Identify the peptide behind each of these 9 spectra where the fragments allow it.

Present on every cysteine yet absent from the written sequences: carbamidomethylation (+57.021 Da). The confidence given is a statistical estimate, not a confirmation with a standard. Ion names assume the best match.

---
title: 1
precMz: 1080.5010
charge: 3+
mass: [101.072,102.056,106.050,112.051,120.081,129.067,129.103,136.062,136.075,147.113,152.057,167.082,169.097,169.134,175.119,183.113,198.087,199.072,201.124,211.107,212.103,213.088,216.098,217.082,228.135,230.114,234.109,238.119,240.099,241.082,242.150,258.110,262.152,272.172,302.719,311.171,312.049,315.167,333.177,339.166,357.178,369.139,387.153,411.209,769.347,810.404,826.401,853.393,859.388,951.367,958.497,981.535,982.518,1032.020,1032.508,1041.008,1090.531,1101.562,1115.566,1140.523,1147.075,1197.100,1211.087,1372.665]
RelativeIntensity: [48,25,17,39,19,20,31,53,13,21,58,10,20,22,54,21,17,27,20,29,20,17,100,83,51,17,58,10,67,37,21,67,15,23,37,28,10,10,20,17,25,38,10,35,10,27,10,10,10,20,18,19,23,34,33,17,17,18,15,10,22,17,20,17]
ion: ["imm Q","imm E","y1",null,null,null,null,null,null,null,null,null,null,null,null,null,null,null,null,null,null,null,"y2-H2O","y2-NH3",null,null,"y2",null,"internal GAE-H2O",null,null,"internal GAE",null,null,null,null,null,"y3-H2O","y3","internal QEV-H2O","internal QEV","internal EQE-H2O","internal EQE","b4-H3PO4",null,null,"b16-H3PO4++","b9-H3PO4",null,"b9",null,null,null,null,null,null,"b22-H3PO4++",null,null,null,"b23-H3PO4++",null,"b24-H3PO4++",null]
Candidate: RGQS[Phospho]GQGAELM[Oxidation]PVADRPSTATALQEQEVQS isolated at M+2 - 85%
Monoisotopic mass: 3236.4769 Da
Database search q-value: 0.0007
Protein: Uncharacterized protein (NCU00521, Q7SCL6)
Protein's organism: Neurospora crassa

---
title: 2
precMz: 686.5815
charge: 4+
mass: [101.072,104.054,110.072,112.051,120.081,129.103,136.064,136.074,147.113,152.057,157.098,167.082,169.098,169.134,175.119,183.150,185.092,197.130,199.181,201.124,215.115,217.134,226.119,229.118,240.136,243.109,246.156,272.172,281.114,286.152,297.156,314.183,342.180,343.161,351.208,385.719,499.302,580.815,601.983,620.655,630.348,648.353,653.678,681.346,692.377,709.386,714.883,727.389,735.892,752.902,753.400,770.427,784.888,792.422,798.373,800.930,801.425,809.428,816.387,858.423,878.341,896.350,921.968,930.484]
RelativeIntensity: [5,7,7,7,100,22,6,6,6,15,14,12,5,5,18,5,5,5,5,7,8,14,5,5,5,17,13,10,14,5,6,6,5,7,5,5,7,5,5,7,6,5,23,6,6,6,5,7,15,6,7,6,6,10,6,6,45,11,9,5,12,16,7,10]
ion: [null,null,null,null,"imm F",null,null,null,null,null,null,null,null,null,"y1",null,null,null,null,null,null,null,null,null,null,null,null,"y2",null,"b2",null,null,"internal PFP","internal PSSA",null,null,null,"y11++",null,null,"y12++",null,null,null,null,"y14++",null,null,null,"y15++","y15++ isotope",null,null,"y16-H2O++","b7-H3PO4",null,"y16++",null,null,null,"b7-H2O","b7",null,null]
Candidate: RET[Phospho]VDTNPFPSSAVASPTTAGRFPR isolated at M+2 - 75%; or RETVDT[Phospho]NPFPSSAVASPTTAGRFPR isolated at M+2 - 15%
The site of the modification is ambiguous.
Protein: GYF domain-containing protein (NCU09657, Q7S266)
Protein's organism: Neurospora crassa

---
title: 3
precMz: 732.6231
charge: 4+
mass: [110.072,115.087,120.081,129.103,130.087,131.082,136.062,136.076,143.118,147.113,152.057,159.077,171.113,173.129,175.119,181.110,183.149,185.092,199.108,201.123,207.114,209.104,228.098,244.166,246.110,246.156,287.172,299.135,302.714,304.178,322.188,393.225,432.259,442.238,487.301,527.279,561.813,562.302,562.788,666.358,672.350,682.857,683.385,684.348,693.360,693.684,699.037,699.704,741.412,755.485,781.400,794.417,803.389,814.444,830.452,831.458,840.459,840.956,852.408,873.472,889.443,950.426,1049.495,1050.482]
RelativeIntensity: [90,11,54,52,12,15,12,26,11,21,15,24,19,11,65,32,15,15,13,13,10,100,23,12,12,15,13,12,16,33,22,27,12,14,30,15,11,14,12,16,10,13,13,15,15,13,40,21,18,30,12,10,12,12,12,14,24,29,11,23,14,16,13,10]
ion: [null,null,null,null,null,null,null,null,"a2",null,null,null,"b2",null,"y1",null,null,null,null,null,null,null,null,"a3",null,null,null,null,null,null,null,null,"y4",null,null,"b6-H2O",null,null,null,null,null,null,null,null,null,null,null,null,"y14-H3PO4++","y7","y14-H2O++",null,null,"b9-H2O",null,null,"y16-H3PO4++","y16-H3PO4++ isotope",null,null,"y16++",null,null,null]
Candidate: LGTTTAISSAASSPTSETRPSS[Phospho]PLLSGLR isolated at M+2 - 30%; or LGTTTAISSAASSPTS[Phospho]ETRPSSPLLSGLR isolated at M+2 - 10%; or LGTTTAISSAASSPTSETRPS[Phospho]SPLLSGLR isolated at M+2 - 10%; or LGTTTAISSAASSPTSET[Phospho]RPSSPLLSGLR isolated at M+2 - 5%
The site of the modification is ambiguous.

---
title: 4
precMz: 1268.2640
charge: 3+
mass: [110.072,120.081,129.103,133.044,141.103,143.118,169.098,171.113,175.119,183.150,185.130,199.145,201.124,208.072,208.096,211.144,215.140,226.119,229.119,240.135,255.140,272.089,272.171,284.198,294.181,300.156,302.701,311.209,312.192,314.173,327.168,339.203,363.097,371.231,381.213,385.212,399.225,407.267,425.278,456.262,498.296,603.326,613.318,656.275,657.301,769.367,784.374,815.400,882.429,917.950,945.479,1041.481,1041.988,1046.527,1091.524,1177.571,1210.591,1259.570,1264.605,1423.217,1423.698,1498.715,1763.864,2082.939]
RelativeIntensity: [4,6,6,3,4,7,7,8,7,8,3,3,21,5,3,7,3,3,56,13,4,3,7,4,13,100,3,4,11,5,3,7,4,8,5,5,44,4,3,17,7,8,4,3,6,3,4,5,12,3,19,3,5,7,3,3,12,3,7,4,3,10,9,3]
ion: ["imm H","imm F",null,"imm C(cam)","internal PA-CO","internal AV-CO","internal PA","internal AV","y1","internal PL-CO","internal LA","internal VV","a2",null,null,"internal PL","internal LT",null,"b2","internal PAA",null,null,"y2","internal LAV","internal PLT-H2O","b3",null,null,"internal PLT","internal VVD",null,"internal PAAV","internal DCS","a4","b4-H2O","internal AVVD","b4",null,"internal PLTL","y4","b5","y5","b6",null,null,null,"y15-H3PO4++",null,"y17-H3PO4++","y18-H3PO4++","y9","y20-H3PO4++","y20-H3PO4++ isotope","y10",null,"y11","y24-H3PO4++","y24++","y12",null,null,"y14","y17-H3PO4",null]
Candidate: DLAVVDCSPLTLPAAVSCAPVS[Phospho]PHSMTPSSAFPSPR isolated at M+1 - 99%
Monoisotopic mass: 3800.7613 Da
Protein: Cell wall proline rich protein (NCU02637, Q7SDA9)
Protein's organism: Neurospora crassa

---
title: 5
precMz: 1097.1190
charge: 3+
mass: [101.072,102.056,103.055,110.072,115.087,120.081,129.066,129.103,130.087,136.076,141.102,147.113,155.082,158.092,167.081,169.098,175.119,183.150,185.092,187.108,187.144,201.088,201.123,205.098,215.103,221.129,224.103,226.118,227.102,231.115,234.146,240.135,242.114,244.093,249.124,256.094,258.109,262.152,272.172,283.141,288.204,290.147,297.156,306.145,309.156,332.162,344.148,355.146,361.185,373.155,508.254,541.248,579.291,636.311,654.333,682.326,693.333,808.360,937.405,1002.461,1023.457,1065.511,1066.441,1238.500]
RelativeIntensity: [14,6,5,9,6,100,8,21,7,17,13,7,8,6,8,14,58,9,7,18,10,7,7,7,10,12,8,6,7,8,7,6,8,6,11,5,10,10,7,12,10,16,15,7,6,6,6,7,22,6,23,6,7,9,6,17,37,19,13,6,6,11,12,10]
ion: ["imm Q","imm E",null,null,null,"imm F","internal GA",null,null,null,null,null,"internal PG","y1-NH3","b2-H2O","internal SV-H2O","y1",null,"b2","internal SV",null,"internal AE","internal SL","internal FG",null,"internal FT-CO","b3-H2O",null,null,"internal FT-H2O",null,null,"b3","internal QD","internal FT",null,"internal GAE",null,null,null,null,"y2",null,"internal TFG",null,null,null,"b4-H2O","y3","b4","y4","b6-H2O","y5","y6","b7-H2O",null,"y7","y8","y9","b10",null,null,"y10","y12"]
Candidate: SPGMSVLQDSLFTFGAES[Phospho]DGDEEDGGAFADR isolated at M+2 - 70%; or SPGMSVLQDSLFT[Phospho]FGAESDGDEEDGGAFADR isolated at M+2 - 15%; or SPGMS[Phospho]VLQDSLFTFGAESDGDEEDGGAFADR isolated at M+2 - 5%
The site of the modification is ambiguous.
Protein: Nitrogen catabolic enzyme regulatory protein (nit-2, P19212)
Protein's organism: Neurospora crassa

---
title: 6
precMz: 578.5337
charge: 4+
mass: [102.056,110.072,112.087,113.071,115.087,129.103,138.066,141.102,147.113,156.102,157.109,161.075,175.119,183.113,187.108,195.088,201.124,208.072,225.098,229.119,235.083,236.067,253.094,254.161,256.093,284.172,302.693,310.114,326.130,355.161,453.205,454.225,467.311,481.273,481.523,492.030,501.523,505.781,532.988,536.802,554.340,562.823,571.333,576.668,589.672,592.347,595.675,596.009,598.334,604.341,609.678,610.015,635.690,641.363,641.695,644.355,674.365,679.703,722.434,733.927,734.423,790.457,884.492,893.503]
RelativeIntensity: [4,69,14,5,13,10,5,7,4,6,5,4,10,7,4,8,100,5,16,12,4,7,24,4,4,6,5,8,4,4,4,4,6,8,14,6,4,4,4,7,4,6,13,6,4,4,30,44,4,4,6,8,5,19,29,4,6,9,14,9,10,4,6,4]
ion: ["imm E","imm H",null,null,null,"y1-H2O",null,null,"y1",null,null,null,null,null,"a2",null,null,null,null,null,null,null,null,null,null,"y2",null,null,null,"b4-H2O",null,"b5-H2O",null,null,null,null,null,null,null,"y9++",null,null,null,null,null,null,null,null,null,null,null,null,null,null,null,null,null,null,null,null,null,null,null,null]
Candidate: VDSAVQGLEATS[Phospho]PPKESHIHK isolated at M+1 - 30%; or VDS[Phospho]AVQGLEATSPPKESHIHK isolated at M+1 - 15%; or VDSAVQGLEAT[Phospho]SPPKESHIHK isolated at M+1 - 5%
The site of the modification is ambiguous.

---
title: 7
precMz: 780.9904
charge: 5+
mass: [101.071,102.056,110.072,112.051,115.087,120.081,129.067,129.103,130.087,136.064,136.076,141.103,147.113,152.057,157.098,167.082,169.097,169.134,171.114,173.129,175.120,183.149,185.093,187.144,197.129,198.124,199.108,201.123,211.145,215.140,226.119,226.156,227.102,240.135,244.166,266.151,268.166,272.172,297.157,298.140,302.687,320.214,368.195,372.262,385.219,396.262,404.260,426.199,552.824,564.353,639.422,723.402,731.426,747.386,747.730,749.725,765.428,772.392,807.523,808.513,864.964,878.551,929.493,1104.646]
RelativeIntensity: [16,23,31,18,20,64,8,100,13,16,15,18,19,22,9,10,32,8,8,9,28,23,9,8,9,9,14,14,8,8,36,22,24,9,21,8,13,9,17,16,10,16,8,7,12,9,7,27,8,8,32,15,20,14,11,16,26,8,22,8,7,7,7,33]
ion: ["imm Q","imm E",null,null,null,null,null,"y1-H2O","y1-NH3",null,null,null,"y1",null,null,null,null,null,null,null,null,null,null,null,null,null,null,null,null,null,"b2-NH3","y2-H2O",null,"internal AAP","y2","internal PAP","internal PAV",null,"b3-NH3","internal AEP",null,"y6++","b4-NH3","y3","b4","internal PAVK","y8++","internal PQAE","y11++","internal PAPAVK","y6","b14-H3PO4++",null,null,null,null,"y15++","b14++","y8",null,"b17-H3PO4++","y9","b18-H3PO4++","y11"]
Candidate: KNAAPKPSKEPS[Phospho]VEPSVEANNDPQAEPEAPAPAVKPK isolated at M+2 - 40%; or KNAAPKPS[Phospho]KEPSVEPSVEANNDPQAEPEAPAPAVKPK isolated at M+2 - 35%
The site of the modification is ambiguous.

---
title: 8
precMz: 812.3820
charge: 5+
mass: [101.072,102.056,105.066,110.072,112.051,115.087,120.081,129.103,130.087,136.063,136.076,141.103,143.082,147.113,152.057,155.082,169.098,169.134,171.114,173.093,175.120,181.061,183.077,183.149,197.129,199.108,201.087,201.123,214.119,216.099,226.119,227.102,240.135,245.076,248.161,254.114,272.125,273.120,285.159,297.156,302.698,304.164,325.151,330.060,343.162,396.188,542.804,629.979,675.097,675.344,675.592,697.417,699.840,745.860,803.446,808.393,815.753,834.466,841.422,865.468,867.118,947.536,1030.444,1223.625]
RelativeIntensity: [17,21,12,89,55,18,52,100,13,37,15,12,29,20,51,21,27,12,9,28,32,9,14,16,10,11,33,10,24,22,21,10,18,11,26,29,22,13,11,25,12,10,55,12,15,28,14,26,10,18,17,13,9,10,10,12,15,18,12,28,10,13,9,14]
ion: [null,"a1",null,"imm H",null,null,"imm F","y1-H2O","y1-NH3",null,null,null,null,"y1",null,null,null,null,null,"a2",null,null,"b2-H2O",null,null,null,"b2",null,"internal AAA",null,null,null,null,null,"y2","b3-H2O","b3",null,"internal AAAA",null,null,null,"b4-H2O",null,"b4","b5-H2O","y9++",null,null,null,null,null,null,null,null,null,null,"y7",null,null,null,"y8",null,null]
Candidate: EAAAAAAAEKGEEDEAPES[Phospho]EDVHFEPVIHLTEKVETK isolated at M+1 - 90%
Monoisotopic mass: 4055.8525 Da
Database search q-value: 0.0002
Protein: Ran-specific GTPase-activating protein 1 (NCU00443, U9W553)
Protein's organism: Neurospora crassa

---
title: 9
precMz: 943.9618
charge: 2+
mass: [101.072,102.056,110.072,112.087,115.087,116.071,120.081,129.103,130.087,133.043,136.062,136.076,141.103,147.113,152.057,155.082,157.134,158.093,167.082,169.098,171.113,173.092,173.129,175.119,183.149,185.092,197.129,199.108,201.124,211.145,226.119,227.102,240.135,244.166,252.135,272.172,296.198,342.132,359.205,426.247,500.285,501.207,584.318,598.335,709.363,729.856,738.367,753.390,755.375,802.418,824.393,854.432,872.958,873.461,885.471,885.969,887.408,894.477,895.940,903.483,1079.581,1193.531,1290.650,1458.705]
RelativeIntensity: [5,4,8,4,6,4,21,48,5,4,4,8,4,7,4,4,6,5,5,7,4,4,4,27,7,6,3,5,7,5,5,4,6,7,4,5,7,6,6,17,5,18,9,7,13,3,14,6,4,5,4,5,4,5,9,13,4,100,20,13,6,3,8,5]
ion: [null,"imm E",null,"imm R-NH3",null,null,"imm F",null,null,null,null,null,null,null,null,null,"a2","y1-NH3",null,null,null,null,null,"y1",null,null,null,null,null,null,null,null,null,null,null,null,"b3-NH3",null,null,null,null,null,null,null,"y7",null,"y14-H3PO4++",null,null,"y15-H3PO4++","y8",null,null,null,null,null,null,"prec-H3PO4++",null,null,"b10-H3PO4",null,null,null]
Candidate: ALKPSLS[Phospho]REDSAASFAR isolated at M+1 - 50%; or ALKPS[Phospho]LSREDSAASFAR isolated at M+1 - 35%
The site of the modification is ambiguous.
Protein: Adenylate cyclase (cr-1, Q01631)
Protein's organism: Neurospora crassa

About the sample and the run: The sample material stems from Neurospora crassa. Sample details: strain: FGSC 2489; genotype: wild type; medium: Vogel's salts, pre-grown on 2% sucrose; treatment: D-xylose; dose: 2 mM; time: 2 minute; extract: IMAC phosphopeptide enrichment. The enzyme used for digestion was trypsin. MS instrument: Q Exactive.